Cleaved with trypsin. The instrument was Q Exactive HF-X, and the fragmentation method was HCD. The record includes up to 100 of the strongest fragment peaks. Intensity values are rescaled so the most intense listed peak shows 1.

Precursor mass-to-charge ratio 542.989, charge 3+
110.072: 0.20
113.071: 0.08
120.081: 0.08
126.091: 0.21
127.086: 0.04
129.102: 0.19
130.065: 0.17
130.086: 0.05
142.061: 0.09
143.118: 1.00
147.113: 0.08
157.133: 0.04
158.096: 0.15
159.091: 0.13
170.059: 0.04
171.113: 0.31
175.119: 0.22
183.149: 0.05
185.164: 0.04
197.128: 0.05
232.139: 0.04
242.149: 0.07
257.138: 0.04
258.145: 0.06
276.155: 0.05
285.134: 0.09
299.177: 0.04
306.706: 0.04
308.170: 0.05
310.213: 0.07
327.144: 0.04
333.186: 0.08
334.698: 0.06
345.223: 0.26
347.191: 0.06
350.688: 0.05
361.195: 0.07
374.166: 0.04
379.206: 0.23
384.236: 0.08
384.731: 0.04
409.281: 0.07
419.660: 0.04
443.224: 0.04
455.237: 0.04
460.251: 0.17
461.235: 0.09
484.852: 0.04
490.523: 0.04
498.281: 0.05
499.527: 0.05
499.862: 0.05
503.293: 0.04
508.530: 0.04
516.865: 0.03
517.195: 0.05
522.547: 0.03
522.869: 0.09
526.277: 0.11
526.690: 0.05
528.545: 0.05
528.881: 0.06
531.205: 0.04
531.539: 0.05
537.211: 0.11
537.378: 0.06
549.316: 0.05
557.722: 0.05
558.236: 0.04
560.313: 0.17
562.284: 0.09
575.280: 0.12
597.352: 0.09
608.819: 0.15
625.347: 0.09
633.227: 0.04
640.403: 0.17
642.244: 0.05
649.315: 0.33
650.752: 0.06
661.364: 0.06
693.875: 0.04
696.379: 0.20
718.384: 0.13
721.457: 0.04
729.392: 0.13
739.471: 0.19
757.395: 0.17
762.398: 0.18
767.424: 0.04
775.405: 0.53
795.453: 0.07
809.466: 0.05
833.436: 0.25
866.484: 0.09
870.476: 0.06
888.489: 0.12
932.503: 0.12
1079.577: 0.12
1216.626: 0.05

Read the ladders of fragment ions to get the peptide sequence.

A neutral mass of 1625.945 Da follows from the precursor at m/z 542.989 with charge 3+.

The y series goes from the C-terminus, and its starting value is water plus a proton (19.018):
y1 175.119: +156.101 = R
y2 232.139: +57.020 = G
y3 333.186: +101.047 = T
y? 503.293: +170.107 = a gap, perhaps A + V, or G + L/I
y? 560.313: +57.020 = G
y? 661.364: +101.051 = T
y? 718.384: +57.020 = G
y? 775.405: +57.021 = G
y? 888.489: +113.084 = L/I
Gap from the last y ion to MH+: 738.46 = a gap that this step does not resolve

Reading the b ions from the N-terminus, with a proton (1.007) as the start:
b? 640.403: +639.396 = a gap that this step does not resolve
b? 739.471: +99.068 = V

The steps fix [639.396]VLGGTG[170.107]TGR, where a mass stands for residues that they leave open. L = Leu or Ile.

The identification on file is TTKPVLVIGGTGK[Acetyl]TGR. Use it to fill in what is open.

TTKPVL weighs 639.396, for the gap of 639.396.
K[Acetyl] weighs 170.106, for the gap of 170.107.
Total: 1625.946 Da calculated, 1625.945 Da from the precursor.

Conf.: 99%
Matched peaks:
ion	m/z
Imm-K(ac)	143.118
y8	775.405
y1	175.119
Imm-K(ac)-17	126.091
b7	739.471
y5	560.313
y8-18	757.395
b6	640.403
y7	718.384
y9	888.489
y3	333.186
internal-PVL	310.213
internal-PVLV	409.281
y6	661.364
y9-18	870.476
y7-18(2+)	350.688
b7-18	721.457
y2	232.139
y4	503.293